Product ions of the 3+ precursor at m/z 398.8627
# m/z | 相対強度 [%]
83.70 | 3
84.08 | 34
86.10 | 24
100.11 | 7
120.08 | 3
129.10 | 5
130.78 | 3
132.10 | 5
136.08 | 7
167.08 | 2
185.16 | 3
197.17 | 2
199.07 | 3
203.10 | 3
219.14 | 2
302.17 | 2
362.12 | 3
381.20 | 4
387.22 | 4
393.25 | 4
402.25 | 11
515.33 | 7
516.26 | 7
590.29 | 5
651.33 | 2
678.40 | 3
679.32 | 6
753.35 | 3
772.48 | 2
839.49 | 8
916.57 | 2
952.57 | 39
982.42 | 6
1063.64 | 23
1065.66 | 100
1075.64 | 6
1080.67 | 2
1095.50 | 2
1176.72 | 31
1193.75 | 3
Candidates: {"VINDYHFRM": "good"}
Chemical formula: C54H79N15O14S; Calculated mass: 1193.5652 Da; Matched intensity: 14%; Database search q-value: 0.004; Measured neutral mass: 1193.566 Da
Peak annotations:
m/z 86.10: immonium L/I
m/z 120.08: immonium F
m/z 136.08: immonium Y
m/z 185.16: a2+
m/z 590.29: y4+
m/z 753.35: y5+
m/z 982.42: y7+
m/z 1095.50: y8+
Likely interfering peptide: RVMEYINRL, 3+, precursor 398.55. Ions: y1+ 132.10, b3+ 387.22, y3+ 402.25, y4+ 515.33, b4+ 516.26, y5+ 678.40, b5+ 679.32

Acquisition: The material is from Homo sapiens. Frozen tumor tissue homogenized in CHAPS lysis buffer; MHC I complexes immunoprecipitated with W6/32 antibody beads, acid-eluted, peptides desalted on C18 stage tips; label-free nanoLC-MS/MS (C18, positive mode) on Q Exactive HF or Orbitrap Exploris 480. Conditions of this sample: material: lung tumor tissue; clinical group: non-small cell lung carcinoma; extract: MHC class I immunoprecipitation (W6/32), eluted peptides. Was there a digestion step? No, the peptides were measured without protease treatment.